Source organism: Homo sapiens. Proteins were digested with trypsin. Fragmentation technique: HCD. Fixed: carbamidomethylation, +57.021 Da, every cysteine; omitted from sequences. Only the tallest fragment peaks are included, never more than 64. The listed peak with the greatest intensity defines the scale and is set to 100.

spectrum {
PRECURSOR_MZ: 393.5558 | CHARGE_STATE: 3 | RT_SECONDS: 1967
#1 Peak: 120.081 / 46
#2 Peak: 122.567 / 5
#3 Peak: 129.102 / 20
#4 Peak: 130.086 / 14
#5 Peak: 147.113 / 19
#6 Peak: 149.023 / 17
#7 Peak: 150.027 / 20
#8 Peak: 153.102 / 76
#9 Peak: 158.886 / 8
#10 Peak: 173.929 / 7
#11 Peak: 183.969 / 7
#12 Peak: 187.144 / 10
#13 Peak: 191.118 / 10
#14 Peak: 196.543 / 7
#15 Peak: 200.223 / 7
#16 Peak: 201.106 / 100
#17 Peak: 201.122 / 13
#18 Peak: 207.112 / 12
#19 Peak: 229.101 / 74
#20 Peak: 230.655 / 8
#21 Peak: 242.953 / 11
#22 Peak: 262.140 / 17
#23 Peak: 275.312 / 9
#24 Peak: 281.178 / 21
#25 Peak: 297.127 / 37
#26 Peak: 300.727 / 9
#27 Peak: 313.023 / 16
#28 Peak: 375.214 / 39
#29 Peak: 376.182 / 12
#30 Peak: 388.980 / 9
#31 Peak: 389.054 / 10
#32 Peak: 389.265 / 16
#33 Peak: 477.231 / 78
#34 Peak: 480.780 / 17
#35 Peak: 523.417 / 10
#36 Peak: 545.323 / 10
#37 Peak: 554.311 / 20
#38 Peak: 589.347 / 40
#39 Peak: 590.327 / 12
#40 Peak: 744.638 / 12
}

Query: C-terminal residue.
Lysine, i.e. K.

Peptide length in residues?
Residue count: 10.

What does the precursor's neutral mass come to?
From (m/z − 1.00728) × 3 we get 1177.646 Da.

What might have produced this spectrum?
AFRQSLTLN[Deamidated]K
Est. probability: 99%

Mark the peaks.
immonium F at 120.08, y1-H2O at 129.10, y1-NH3 at 130.09, y1 at 147.11, a2 at 191.12, y2 at 262.14, b3 at 375.21, y8 2+ at 480.78, y9 2+ at 554.31

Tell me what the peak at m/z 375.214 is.
It is b3 at m/z 375.214: the first 3 residues (AFR), charge 1+.